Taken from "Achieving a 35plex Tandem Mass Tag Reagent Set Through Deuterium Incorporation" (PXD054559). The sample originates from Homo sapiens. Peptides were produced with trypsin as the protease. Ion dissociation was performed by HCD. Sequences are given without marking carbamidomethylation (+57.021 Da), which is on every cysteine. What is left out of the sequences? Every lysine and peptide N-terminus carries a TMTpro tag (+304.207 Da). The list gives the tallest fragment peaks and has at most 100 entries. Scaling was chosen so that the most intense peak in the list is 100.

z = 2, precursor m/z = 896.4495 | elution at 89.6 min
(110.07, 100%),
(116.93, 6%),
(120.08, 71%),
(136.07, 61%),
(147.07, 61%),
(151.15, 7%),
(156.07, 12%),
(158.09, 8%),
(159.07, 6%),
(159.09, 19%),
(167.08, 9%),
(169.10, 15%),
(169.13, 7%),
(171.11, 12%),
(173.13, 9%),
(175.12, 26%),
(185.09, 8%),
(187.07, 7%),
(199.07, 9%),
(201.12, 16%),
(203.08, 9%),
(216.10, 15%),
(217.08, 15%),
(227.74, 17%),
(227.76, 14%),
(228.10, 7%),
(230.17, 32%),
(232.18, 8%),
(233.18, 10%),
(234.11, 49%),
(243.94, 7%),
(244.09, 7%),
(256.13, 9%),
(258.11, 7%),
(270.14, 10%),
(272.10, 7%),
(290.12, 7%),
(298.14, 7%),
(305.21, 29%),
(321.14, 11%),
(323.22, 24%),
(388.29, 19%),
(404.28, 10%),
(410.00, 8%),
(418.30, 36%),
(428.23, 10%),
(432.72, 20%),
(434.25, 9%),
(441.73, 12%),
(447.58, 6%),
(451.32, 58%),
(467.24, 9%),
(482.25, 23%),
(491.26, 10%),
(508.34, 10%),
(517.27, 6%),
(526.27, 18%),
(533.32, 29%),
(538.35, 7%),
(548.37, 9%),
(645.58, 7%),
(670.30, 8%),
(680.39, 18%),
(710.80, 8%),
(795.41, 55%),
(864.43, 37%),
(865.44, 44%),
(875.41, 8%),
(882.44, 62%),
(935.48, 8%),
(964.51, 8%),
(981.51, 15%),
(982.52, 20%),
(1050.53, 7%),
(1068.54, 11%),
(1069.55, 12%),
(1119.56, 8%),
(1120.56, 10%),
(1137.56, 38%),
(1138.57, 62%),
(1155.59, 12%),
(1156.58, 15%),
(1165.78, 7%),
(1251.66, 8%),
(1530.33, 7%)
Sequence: unknown
Precursor neutral mass: 1790.884 Da